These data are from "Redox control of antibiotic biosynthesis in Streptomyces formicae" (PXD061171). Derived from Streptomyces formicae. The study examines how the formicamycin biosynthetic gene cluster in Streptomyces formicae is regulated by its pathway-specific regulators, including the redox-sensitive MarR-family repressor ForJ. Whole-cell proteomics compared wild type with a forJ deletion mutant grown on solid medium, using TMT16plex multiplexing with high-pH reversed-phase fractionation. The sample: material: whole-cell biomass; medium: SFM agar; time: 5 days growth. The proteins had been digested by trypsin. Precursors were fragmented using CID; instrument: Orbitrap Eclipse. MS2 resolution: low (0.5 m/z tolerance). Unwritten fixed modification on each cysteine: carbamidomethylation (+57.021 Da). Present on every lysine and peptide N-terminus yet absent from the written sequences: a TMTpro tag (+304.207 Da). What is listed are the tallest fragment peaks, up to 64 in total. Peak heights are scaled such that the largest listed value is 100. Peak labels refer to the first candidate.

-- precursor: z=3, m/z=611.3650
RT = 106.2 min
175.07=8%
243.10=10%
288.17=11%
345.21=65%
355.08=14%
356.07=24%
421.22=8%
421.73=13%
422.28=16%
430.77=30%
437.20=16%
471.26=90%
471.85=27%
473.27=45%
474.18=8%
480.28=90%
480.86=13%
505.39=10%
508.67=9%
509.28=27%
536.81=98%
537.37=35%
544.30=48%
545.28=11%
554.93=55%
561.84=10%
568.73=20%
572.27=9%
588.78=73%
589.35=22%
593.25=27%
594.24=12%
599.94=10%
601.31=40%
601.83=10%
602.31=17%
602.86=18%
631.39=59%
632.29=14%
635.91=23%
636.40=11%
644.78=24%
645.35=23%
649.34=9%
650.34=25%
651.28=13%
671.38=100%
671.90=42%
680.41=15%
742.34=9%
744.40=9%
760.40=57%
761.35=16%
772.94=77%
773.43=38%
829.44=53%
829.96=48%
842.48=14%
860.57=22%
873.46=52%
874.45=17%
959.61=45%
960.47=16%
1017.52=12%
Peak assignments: y1 (175.07), y2 (288.17), y3 (345.21), y8++ (437.20), y4 (473.27), y4 isotope (474.18), b7++ (536.81), y5 (544.30), y5 isotope (545.28), b8++ (601.31), y6 (631.39), y6 isotope (632.29), b9-H2O++ (635.91), b9++ (644.78), b10-H2O++ (671.38), b10++ (680.41), b11++ (744.40), y7 (760.40), y7 isotope (761.35), b12++ (772.94), b13++ (829.44), b5-H2O (842.48), b5 (860.57), y8 (873.46), y8 isotope (874.45), b6 (959.61), b6 isotope (960.47)
Candidate sequences:
1) LLLDTVLESAQGLR 0.99
Mods: only the fixed ones
Elemental formula: C75[13C]7H143N19[15N]2O25
Monoisotopic mass: 1831.0740 Da
Precursor error: -0.4 ppm
Bonds covered: 9 of 13
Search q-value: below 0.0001
Protein match: RNA-binding protein (KY5_2122c, A0A291Q5R7)
Location: 262-275